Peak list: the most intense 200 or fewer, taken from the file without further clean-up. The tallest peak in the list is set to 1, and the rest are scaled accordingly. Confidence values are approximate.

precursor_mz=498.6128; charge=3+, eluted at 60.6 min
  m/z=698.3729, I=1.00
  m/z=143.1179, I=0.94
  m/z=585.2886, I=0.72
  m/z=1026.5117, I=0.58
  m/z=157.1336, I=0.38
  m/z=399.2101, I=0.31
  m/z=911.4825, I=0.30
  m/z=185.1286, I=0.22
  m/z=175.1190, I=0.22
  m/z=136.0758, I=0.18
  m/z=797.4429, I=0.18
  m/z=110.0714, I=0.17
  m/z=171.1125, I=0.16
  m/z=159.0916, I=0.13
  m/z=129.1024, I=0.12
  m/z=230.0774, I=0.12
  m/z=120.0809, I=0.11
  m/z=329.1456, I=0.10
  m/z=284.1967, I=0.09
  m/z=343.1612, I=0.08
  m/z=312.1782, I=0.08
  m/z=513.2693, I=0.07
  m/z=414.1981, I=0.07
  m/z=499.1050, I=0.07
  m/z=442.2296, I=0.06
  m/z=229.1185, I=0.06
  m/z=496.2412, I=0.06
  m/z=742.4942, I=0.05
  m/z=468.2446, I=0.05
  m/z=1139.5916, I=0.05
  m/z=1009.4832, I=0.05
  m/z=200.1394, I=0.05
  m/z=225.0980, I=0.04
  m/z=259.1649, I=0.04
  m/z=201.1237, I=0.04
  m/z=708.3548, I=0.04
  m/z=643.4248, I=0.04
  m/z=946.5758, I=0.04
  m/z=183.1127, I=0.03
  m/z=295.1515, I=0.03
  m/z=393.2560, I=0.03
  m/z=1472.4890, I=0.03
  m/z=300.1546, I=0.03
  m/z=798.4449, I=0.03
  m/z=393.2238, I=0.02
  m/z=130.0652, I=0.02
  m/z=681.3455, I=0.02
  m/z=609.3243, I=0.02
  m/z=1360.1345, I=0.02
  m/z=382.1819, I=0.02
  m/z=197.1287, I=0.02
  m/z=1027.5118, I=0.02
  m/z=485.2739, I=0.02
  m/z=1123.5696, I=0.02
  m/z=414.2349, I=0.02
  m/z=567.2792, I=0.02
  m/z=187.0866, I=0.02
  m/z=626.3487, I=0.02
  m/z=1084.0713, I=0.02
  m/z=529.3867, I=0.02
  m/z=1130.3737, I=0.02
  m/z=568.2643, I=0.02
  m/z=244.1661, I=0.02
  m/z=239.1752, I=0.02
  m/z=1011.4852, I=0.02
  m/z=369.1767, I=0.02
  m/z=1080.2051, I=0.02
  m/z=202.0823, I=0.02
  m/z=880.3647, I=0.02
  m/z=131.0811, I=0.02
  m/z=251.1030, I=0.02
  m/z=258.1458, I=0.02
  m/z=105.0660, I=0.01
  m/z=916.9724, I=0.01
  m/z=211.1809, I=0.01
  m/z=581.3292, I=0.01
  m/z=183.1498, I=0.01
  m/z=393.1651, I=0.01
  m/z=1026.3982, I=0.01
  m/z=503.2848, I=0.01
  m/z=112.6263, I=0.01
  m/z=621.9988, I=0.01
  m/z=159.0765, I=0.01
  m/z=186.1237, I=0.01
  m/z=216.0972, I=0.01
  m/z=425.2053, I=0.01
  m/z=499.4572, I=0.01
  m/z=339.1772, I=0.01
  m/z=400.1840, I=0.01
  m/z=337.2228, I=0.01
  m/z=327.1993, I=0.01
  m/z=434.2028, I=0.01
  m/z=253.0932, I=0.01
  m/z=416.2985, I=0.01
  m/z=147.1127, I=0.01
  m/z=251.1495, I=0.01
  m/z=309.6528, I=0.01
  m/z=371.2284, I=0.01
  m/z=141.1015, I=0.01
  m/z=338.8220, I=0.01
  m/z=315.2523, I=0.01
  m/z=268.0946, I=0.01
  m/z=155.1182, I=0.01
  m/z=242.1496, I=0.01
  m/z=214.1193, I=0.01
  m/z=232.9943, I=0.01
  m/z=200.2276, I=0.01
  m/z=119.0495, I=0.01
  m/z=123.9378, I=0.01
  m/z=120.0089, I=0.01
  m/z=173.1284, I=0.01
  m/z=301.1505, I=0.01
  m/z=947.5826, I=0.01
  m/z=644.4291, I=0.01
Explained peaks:
110.07 H immonium
143.12 a2
157.13 internal IA-CO
159.09 W immonium
171.11 b2
175.12 y1
185.13 internal IA
186.12 internal NV-CO
201.12 internal ID-CO
202.08 internal DN-CO
214.12 internal NV
225.10 internal SH
229.12 internal ID
230.08 internal DN
284.20 b3
295.15 y2-NH3
300.15 internal AID
312.18 y2
329.15 internal DNV
337.22 b4-H2O
343.16 internal IDN
382.18 y3-NH3
399.21 y3
414.20 internal AIDN
442.23 internal IDNV
567.28 y4-H2O
568.26 y4-NH3
585.29 y4
681.35 y5-NH3
698.37 y5
797.44 y6
798.44 y6 13C
911.48 y7
1009.48 y8-NH3
1026.51 y8
1027.51 y8 13C
1139.59 y9
Best candidate: GIIAIDNVLWSHR (secure)
Modifications: none; Formula: C68H108N20O18; Calculated mass: 1492.8150 Da; Mass error: +1.0 ppm; Explained intensity: 78%; Bonds covered: 11 of 12; Neutral mass: 1492.817 Da; Order not shown by the fragments: G1-I2

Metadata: The analysed material came from Schistosoma mansoni. Conditions of this sample: material: esophageal fragment; time: adult, 45 days after mouse infection. Cleaved with trypsin.